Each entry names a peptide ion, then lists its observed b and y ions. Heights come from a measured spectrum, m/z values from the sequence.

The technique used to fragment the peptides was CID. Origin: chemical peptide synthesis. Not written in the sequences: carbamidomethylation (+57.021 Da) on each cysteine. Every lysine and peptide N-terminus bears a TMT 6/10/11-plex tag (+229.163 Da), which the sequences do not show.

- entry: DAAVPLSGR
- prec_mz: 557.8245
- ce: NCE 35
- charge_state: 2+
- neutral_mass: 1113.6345
#1 {175.119, 50} "y(1)"
#2 {232.140, 10} "y(2)"
#3 {319.172, 30} "y(3)"
#4 {345.197, 350} "b(1)"
#5 {416.234, 170} "b(2)"
#6 {432.257, 10} "y(4)"
#7 {487.271, 519} "b(3)"
#8 {529.309, 509} "y(5)"
#9 {586.340, 999} "b(4)"
#10 {628.378, 130} "y(6)"
#11 {683.393, 40} "b(5)"
#12 {699.415, 200} "y(7)"
#13 {770.452, 539} "y(8)"
#14 {796.477, 190} "b(6)"
#15 {883.509, 60} "b(7)"
#16 {940.530, 70} "b(8)"

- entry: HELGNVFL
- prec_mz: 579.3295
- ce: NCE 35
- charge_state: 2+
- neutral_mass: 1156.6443
#1 {279.170, 110} "y(2)"
#2 {367.229, 10} "b(1)"
#3 {390.714, 280} "b(5)++"
#4 {440.248, 999} "b(6)++"
#5 {492.282, 10} "y(4)"
#6 {496.272, 30} "b(2)"
#7 {513.782, 529} "b(7)++"
#8 {549.303, 10} "y(5)"
#9 {609.356, 30} "b(3)"
#10 {666.377, 10} "b(4)"
#11 {780.420, 50} "b(5)"
#12 {791.430, 10} "y(7)"
#13 {879.489, 250} "b(6)"
#14 {1026.557, 10} "b(7)"

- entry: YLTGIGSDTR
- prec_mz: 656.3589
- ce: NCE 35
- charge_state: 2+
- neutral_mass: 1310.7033
#1 {276.167, 609} "y(2)"
#2 {393.234, 50} "b(1)"
#3 {478.226, 10} "y(4)"
#4 {506.318, 60} "b(2)"
#5 {535.247, 30} "y(5)"
#6 {607.365, 60} "b(3)"
#7 {664.387, 30} "b(4)"
#8 {705.353, 30} "y(7)"
#9 {777.471, 90} "b(5)"
#10 {806.400, 50} "y(8)"
#11 {834.492, 40} "b(6)"
#12 {919.484, 70} "y(9)"
#13 {921.524, 20} "b(7)"
#14 {1036.551, 999} "b(8)"
#15 {1137.599, 20} "b(9)"

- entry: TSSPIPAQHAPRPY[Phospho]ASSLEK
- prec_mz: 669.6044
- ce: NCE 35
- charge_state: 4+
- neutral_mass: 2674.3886
#1 {331.218, 10} "b(1)"
#2 {376.276, 140} "y(1)"
#3 {396.737, 10} "y(5)++"
#4 {418.250, 10} "b(2)"
#5 {486.251, 20} "y(10)+++"
#6 {491.611, 10} "b(12)+++"
#7 {505.318, 360} "y(2)"
#8 {509.931, 10} "y(11)+++"
#9 {523.961, 20} "b(13)+++"
#10 {553.770, 20} "y(7)++"
#11 {555.617, 50} "y(12)+++"
#12 {574.817, 80} "b(9)++"
#13 {598.303, 50} "y(13)+++"
#14 {602.335, 150} "b(4)"
#15 {604.971, 40} "b(14)+++"
#16 {610.335, 170} "b(10)++"
#17 {618.402, 90} "y(3)"
#18 {621.982, 70} "y(14)+++"
#19 {628.650, 80} "b(15)+++"
#20 {654.333, 999} "y(15)+++"
#21 {657.661, 70} "b(16)+++"
#22 {658.862, 30} "b(11)++"
#23 {686.672, 60} "b(17)+++"
#24 {692.028, 10} "y(16)+++"
#25 {705.434, 50} "y(4)"
#26 {715.419, 519} "b(5)"
#27 {724.379, 80} "y(17)+++"
#28 {728.874, 160} "y(10)++"
#29 {736.912, 180} "b(12)++"
#30 {764.392, 200} "y(11)++"
#31 {767.381, 220} "b(19)+++"
#32 {782.400, 20} "y(19)+++"
#33 {785.439, 20} "b(13)++"
#34 {792.466, 20} "y(5)"
#35 {812.472, 10} "b(6)"
#36 {832.922, 230} "y(12)++"
#37 {863.504, 10} "y(6)"
#38 {883.509, 40} "b(7)"
#39 {932.469, 100} "y(14)++"
#40 {942.472, 50} "b(15)++"
#41 {980.996, 450} "y(15)++"
#42 {985.988, 20} "b(16)++"
#43 {1011.567, 70} "b(8)"
#44 {1029.504, 20} "b(17)++"
#45 {1203.586, 20} "y(8)"

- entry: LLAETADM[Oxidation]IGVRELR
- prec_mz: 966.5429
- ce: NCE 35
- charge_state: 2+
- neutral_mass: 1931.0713
#1 {288.203, 45} "y(2)"
#2 {343.254, 34} "b(1)"
#3 {417.246, 11} "y(3)"
#4 {456.338, 34} "b(2)"
#5 {527.375, 45} "b(3)"
#6 {573.347, 22} "y(4)"
#7 {656.418, 101} "b(4)"
#8 {672.415, 11} "y(5)"
#9 {729.437, 34} "y(6)"
#10 {757.466, 34} "b(5)"
#11 {795.419, 22} "y(14)++"
#12 {828.503, 45} "b(6)"
#13 {842.521, 34} "y(7)"
#14 {879.487, 79} "b(14)++"
#15 {943.530, 999} "b(7)"
#16 {989.556, 427} "y(8)"
#17 {1090.565, 22} "b(8)"
#18 {1104.583, 56} "y(9)"
#19 {1203.649, 11} "b(9)"
#20 {1276.668, 56} "y(11)"
#21 {1515.840, 22} "b(12)"
#22 {1589.832, 11} "y(14)"
#23 {1644.883, 101} "b(13)"
#24 {1757.967, 56} "b(14)"

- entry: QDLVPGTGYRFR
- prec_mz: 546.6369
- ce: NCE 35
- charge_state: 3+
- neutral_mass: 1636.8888
#1 {175.119, 70} "y(1)"
#2 {322.187, 50} "y(2)"
#3 {349.690, 40} "y(5)++"
#4 {358.229, 90} "b(1)"
#5 {400.214, 60} "y(6)++"
#6 {428.725, 10} "y(7)++"
#7 {473.256, 869} "b(2)"
#8 {477.251, 609} "y(8)++"
#9 {478.288, 959} "y(3)"
#10 {583.327, 999} "y(10)++"
#11 {586.340, 709} "b(3)"
#12 {640.841, 200} "y(11)++"
#13 {641.352, 50} "y(4)"
#14 {658.862, 140} "b(10)++"
#15 {685.408, 749} "b(4)"
#16 {698.373, 60} "y(5)"
#17 {732.396, 120} "b(11)++"
#18 {782.461, 50} "b(5)"
#19 {799.421, 30} "y(6)"
#20 {839.482, 100} "b(6)"
#21 {856.442, 40} "y(7)"
#22 {953.495, 160} "y(8)"

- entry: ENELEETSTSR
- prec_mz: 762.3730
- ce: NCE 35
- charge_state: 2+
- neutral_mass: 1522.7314
#1 {262.151, 30} "y(2)"
#2 {359.213, 250} "b(1)"
#3 {363.199, 40} "y(3)"
#4 {450.231, 100} "y(4)"
#5 {473.256, 190} "b(2)"
#6 {551.278, 929} "y(5)"
#7 {602.298, 769} "b(3)"
#8 {680.321, 659} "y(6)"
#9 {715.382, 500} "b(4)"
#10 {809.364, 240} "y(7)"
#11 {844.425, 939} "b(5)"
#12 {922.448, 659} "y(8)"
#13 {973.468, 999} "b(6)"
#14 {1051.490, 140} "y(9)"
#15 {1074.515, 280} "b(7)"
#16 {1161.547, 150} "b(8)"
#17 {1165.533, 440} "y(10)"
#18 {1262.595, 80} "b(9)"
#19 {1349.627, 150} "b(10)"

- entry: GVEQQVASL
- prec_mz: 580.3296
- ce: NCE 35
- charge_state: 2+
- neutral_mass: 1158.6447
#1 {219.134, 222} "y(2)"
#2 {290.171, 130} "y(3)"
#3 {386.260, 130} "b(2)"
#4 {389.239, 55} "y(4)"
#5 {515.303, 999} "b(3)"
#6 {517.298, 37} "y(5)"
#7 {643.361, 55} "b(4)"
#8 {645.357, 19} "y(6)"
#9 {771.420, 259} "b(5)"
#10 {870.488, 481} "b(6)"
#11 {941.525, 518} "b(7)"
#12 {1028.557, 37} "b(8)"

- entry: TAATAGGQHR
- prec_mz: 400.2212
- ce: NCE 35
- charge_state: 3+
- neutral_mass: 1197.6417
#1 {175.119, 291} "y(1)"
#2 {249.133, 125} "y(4)++"
#3 {277.643, 541} "y(5)++"
#4 {312.178, 166} "y(2)"
#5 {313.162, 666} "y(6)++"
#6 {331.218, 42} "b(1)"
#7 {363.686, 250} "y(7)++"
#8 {440.236, 125} "y(3)"
#9 {473.292, 458} "b(3)"
#10 {497.258, 250} "y(4)"
#11 {512.772, 166} "b(9)++"
#12 {554.279, 999} "y(5)"
#13 {574.340, 458} "b(4)"
#14 {625.316, 250} "y(6)"
#15 {645.377, 166} "b(5)"
#16 {702.398, 42} "b(6)"

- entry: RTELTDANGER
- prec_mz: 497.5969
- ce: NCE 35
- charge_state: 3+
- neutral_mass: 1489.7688
#1 {175.119, 200} "y(1)"
#2 {193.639, 30} "b(1)++"
#3 {244.163, 30} "b(2)++"
#4 {273.635, 20} "y(5)++"
#5 {304.162, 20} "y(2)"
#6 {308.684, 260} "b(3)++"
#7 {331.149, 10} "y(6)++"
#8 {361.183, 80} "y(3)"
#9 {365.226, 50} "b(4)++"
#10 {381.672, 20} "y(7)++"
#11 {386.271, 40} "b(1)"
#12 {415.750, 90} "b(5)++"
#13 {438.215, 40} "y(8)++"
#14 {473.264, 999} "b(6)++"
#15 {475.226, 639} "y(4)"
#16 {487.319, 50} "b(2)"
#17 {508.782, 100} "b(7)++"
#18 {546.263, 609} "y(5)"
#19 {553.260, 20} "y(10)++"
#20 {565.804, 240} "b(8)++"
#21 {594.315, 260} "b(9)++"
#22 {616.362, 30} "b(3)"
#23 {658.836, 839} "b(10)++"
#24 {661.290, 190} "y(6)"
#25 {729.446, 20} "b(4)"
#26 {762.338, 120} "y(7)"
#27 {875.422, 70} "y(8)"
#28 {945.520, 10} "b(6)"
#29 {1004.464, 10} "y(9)"

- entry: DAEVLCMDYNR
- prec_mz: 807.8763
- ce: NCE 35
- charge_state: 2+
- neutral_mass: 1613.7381
#1 {345.197, 240} "b(1)"
#2 {416.234, 120} "b(2)"
#3 {452.225, 769} "y(3)"
#4 {545.277, 450} "b(3)"
#5 {567.252, 60} "y(4)"
#6 {644.345, 420} "b(4)"
#7 {698.293, 90} "y(5)"
#8 {757.429, 430} "b(5)"
#9 {858.323, 200} "y(6)"
#10 {917.460, 190} "b(6)"
#11 {971.407, 250} "y(7)"
#12 {1048.500, 90} "b(7)"
#13 {1070.476, 290} "y(8)"
#14 {1163.527, 999} "b(8)"
#15 {1199.518, 120} "y(9)"
#16 {1270.555, 290} "y(10)"
#17 {1326.591, 60} "b(9)"
#18 {1440.634, 100} "b(10)"